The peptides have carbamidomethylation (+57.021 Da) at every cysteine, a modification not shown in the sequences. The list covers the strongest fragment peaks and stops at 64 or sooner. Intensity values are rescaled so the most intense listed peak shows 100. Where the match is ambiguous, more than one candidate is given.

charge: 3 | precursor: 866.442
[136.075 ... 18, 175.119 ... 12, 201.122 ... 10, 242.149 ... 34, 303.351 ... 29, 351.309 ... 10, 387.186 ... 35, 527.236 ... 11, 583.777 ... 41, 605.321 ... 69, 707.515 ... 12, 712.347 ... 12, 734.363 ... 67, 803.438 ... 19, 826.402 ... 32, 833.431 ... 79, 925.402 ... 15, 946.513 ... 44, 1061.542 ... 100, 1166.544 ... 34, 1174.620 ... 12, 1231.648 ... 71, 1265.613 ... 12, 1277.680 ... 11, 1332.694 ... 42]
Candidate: LQVEHPVSEM[+15.9949]VTGIDLVEWMLR (prob. 0.99)
Modified residues: oxidation on M10
Formula: C115H185N29O35S2
Theoretical neutral mass: 2596.3029 Da
Bond coverage: 12 of 21
Neutral mass: 2596.304 Da
Annotated peaks:
| m/z | ion |
|---|---|
| 175.119 | y1 |
| 605.321 | y4 |
| 734.363 | y5 |
| 833.431 | y6 |
| 946.513 | y7 |
| 1061.542 | y8 |
| 1174.620 | y9 |
| 1231.648 | y10 |
| 1332.694 | y11 |
| 242.149 | b2 |
| 803.438 | b7 |
| 1166.544 | b10 |
| 583.777 | b10 2+ |
| 1265.613 | b11 |
| 712.347 | b13 2+ |
| 826.402 | b15 2+ |
| 201.122 | int VT |
| 387.186 | int TGID |

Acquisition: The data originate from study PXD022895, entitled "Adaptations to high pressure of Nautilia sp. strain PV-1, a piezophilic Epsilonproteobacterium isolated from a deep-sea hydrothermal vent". The sample was obtained from Nautilia sp. PV-1. Conditions of this sample: strain: PV-1; material: cells; genome: NZ_CP026530. Protein cleavage by trypsin. MS instrument: Q Exactive HF.